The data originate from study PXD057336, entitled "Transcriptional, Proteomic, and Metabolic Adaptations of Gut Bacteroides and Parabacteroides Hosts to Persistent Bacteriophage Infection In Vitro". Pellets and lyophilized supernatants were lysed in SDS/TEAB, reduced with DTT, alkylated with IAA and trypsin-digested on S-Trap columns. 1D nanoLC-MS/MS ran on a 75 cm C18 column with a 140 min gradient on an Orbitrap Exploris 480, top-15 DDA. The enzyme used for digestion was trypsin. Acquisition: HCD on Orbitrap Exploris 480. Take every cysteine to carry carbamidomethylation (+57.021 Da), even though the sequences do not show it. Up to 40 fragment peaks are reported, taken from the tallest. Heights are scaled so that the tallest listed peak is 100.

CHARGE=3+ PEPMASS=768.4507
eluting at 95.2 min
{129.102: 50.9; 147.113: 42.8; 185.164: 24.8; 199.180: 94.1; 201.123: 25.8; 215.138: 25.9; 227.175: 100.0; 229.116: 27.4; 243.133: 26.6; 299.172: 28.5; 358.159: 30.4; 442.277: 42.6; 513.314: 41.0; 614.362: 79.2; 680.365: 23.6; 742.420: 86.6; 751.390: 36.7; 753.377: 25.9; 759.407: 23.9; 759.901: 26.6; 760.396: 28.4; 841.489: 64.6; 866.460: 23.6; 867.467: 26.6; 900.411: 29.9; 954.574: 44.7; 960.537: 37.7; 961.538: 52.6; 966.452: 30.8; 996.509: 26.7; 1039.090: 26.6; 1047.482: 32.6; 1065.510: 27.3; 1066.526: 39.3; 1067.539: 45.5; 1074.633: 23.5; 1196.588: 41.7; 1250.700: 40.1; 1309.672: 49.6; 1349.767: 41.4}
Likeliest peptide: LLLDLENPDKVVIVQTAPAVR
ID confidence: good, 90%
PTMs: none; Elemental formula: C104H179N27O31; Matched intensity: 52%; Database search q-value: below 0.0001; Residues the ladder does not order: L3-V11, P18-R21
Peak assignments: 442.277 (y4), 513.314 (y5), 614.362 (y6), 742.420 (y7), 841.489 (y8), 954.574 (y9), 1039.090 (y19++), 227.175 (b2), 1250.700 (b11), 1349.767 (b12), 299.172 (y6-NH3++), 199.180 (a2), 201.123 (internal-LD-CO), 215.138 (internal-LE-CO), 229.116 (internal-LD), 243.133 (internal-LE), 358.159 (internal-DLE)